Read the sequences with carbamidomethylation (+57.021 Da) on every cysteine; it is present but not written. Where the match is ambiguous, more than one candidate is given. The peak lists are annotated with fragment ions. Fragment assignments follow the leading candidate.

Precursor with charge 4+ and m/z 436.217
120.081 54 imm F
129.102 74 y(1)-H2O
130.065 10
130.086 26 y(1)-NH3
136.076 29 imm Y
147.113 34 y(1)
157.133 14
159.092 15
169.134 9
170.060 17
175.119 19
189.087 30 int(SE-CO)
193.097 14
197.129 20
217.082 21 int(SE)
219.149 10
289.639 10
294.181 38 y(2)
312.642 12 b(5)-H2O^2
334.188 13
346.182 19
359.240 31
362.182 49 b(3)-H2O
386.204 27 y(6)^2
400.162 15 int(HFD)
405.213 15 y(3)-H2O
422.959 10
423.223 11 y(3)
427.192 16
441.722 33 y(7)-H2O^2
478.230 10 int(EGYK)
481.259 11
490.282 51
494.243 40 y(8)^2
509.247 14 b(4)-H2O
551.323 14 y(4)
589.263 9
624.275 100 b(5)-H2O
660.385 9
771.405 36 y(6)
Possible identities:
  EIHFDLSEGYKEFK 90%
Modifications: none | Calculated monoisotopic mass: 1740.8359 Da | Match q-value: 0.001 | Protein: Decapping nuclease (NEMVEDRAFT_v1g143699, A7T2Z4) | Residues: 40-53 | Organism: Nematostella vectensis | Neutral mass: 1740.839 Da | Termini: one end was not made by the enzyme | Residues the ladder does not order: E1-L6, S7-E8, G9-Y10

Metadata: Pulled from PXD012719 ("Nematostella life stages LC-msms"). The sample was taken from Nematostella vectensis. Digestion: trypsin. Acquisition details: instrument Q Exactive, fragmentation HCD.